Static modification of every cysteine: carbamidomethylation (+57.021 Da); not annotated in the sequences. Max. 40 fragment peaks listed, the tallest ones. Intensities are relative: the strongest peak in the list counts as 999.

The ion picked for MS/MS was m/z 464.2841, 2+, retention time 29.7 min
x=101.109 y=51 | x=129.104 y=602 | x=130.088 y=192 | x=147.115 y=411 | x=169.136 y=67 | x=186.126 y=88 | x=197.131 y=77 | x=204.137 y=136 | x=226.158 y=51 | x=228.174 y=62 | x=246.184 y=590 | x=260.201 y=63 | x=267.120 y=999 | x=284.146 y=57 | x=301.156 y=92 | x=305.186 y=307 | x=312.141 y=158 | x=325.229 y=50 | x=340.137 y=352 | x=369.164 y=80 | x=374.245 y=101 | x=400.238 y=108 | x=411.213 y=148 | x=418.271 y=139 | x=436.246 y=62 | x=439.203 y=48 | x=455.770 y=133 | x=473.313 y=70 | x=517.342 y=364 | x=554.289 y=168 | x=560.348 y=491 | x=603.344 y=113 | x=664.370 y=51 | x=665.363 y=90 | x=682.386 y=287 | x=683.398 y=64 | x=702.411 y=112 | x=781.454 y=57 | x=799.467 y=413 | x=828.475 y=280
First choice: KPVLEDVK
Assignment confidence: 0.99
Modified residues: none
Formula: C42H74N10O13
Cleavages seen: 5 of 7
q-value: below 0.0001
Peak identities: 129.104 (y1-H2O); 246.184 (y2); 799.467 (y7); 147.115 (y1); 682.386 (b6); 130.088 (y1-NH3); 554.289 (PVLED internal); 455.770 (precursor-NH3 2+); 603.344 (y5); 702.411 (y6); 400.238 (y7 2+); 665.363 (b6-NH3); 228.174 (y2-H2O); 781.454 (b7); 664.370 (b6-H2O); 101.109 (a1); 226.158 (b2); 325.229 (b3)

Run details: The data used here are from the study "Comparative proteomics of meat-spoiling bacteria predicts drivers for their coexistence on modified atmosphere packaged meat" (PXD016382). Enzymatic digestion was performed using trypsin. Instrument: Q Exactive HF-X; fragmentation: HCD.